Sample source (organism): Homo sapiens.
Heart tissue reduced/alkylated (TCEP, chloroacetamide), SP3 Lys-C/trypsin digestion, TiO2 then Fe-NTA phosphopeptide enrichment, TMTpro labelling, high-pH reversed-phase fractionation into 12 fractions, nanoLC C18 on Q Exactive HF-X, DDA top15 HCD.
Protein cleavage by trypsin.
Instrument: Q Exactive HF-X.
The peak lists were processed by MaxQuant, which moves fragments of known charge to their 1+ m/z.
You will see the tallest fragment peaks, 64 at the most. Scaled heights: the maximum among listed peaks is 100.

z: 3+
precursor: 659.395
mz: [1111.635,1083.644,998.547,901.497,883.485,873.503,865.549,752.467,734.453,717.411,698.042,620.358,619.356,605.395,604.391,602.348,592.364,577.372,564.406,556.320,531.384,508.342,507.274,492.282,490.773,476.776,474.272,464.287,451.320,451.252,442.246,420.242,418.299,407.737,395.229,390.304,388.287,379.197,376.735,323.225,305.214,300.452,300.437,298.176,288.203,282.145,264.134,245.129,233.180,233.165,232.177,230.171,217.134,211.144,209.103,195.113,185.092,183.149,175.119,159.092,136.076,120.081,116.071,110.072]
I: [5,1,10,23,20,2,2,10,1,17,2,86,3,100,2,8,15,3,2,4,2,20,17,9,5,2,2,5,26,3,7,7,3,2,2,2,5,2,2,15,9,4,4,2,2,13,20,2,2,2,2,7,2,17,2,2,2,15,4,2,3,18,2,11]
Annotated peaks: 451.32 y1 +K(tmtpro), 508.34 y2 +G, 605.40 y3 +P, 752.47 y4 +F, 376.74 y4++, 865.55 y5 +L, 420.24 b1 +(tmtpro)-D, 507.27 b2 +S, 620.36 b3 +L, 717.41 b4 +P, 901.50 b6 +PS, 998.55 b7 +P, 1111.64 b8 +L, 734.45 y4-H2O, 602.35 b3-H2O, 883.49 b6-H2O, 592.36 a3, 873.50 a6, 1083.64 a8, 183.15 int. LP-CO, 185.09 int. PS, 195.11 int. PP, 211.14 int. LP, 217.13 int. FP-CO, 245.13 int. FP, 264.13 int. PPS-H2O, 282.15 int. PPS, 298.18 int. SLP, 379.20 int. PPSP, 395.23 int. SLPP, 492.28 int. PPSPL, 120.08 imm F, 305.21 intact tag
Peptide: (tmtpro)-DSLPPSPLLFPGK(tmtpro) (firm, 99%)
Theoretical neutral mass: 1975.1639 Da
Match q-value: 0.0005
Source protein: NHL repeat-containing protein 2 (NHLRC2, Q8NBF2)
Residues: 216-228
Taxon: Homo sapiens
Order taken from the database: P5-S6